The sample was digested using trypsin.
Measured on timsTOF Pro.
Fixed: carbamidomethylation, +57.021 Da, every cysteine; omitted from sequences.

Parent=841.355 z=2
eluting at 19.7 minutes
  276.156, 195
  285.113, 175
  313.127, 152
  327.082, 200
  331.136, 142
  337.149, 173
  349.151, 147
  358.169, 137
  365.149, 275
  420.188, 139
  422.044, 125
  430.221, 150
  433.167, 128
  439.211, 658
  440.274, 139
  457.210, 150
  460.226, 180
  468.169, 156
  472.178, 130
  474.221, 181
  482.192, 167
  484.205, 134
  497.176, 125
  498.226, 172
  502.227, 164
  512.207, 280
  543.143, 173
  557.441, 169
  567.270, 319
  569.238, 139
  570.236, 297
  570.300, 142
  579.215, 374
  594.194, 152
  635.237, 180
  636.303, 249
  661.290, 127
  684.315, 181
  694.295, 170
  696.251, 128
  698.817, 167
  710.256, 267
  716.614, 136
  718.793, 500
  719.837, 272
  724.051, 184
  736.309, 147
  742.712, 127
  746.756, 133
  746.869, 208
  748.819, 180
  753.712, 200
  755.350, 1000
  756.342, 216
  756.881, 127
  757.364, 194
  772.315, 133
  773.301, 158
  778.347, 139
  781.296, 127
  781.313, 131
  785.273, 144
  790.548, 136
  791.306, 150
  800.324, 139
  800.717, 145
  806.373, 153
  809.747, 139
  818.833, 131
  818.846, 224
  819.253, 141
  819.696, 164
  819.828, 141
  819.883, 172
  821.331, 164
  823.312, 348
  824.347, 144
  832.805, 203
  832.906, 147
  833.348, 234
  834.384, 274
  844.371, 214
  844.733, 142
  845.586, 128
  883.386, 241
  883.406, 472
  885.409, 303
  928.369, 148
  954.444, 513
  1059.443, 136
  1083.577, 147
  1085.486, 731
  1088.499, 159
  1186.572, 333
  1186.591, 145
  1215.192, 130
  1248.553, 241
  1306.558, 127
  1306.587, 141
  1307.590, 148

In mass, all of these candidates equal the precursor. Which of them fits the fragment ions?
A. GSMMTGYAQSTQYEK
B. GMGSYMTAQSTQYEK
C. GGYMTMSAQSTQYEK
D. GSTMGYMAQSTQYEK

Candidate D. b and y ions matched in the spectrum: 6 for A, 6 for B, 6 for C and 8 for D.

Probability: 99%
Matched peaks: 276.16 is y2; 439.21 is y3; 567.27 is y4; 579.22 is b6-18; 710.26 is b7-18; 718.79 is y12^2; 755.35 is y6; 781.30 is b8-18; 883.41 is y7; 954.44 is y8; 1085.49 is y9; 1248.55 is y10